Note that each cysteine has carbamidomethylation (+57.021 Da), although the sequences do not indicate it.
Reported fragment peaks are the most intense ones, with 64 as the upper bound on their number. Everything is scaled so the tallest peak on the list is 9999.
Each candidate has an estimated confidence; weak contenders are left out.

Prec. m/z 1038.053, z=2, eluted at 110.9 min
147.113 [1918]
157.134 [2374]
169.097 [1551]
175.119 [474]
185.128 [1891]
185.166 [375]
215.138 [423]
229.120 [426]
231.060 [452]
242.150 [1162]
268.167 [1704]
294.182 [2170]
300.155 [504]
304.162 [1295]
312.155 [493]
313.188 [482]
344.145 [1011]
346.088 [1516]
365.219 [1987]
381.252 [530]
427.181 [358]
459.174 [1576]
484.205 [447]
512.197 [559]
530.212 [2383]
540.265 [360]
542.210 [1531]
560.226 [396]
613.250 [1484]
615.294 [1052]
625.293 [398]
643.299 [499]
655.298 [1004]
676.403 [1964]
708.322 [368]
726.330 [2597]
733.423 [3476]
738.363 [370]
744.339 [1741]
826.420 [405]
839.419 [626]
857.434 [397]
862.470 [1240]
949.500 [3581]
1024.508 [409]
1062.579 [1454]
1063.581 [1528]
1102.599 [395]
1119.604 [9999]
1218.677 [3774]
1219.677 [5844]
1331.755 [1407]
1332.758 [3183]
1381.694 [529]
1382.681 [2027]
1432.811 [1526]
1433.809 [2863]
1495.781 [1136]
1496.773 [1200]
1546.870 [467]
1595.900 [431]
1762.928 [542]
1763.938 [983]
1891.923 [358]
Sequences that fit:
1) AIDDDLTLVGLSEGPTLAFK (confidence 99%)
Modified residues: none
Chemical formula: C93H151N21O32
Cleavages seen: 16 of 19
Order not shown by the fragments: A1-I2, T16-L17
Matched peaks:
147.113 [1918] y1
157.134 [2374] a2
169.097 [1551] unknown
175.119 [474] unknown
185.128 [1891] b2
185.166 [375] unknown
215.138 [423] internal LT
229.120 [426] internal ID
231.060 [452] internal DD
242.150 [1162] unknown
268.167 [1704] unknown
294.182 [2170] y2
300.155 [504] b3
304.162 [1295] unknown
312.155 [493] unknown
313.188 [482] unknown
344.145 [1011] internal IDD
346.088 [1516] internal DDD
365.219 [1987] y3
381.252 [530] unknown
427.181 [358] unknown
459.174 [1576] internal IDDD
484.205 [447] unknown
512.197 [559] b5-H2O
530.212 [2383] b5
540.265 [360] unknown
542.210 [1531] unknown
560.226 [396] unknown
613.250 [1484] unknown
615.294 [1052] unknown
625.293 [398] b6-H2O
643.299 [499] b6
655.298 [1004] unknown
676.403 [1964] y6
708.322 [368] unknown
726.330 [2597] b7-H2O
733.423 [3476] y7
738.363 [370] unknown
744.339 [1741] b7
826.420 [405] unknown
839.419 [626] b8-H2O
857.434 [397] b8
862.470 [1240] y8
949.500 [3581] y9
1024.508 [409] unknown
1062.579 [1454] y10
1063.581 [1528] y10+i
1102.599 [395] y11-NH3
1119.604 [9999] y11
1218.677 [3774] y12
1219.677 [5844] unknown
1331.755 [1407] y13
1332.758 [3183] unknown
1381.694 [529] b14-H2O
1382.681 [2027] unknown
1432.811 [1526] y14
1433.809 [2863] unknown
1495.781 [1136] unknown
1496.773 [1200] b15
1546.870 [467] unknown
1595.900 [431] unknown
1762.928 [542] unknown
1763.938 [983] b18-H2O
1891.923 [358] unknown

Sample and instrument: Organism(s): Microbacterium sp. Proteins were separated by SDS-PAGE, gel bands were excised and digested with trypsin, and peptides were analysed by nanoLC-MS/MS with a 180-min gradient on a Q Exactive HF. Sample conditions: strain: HG3. Proteolysis: trypsin. What were the spectra measured on? Q Exactive HF.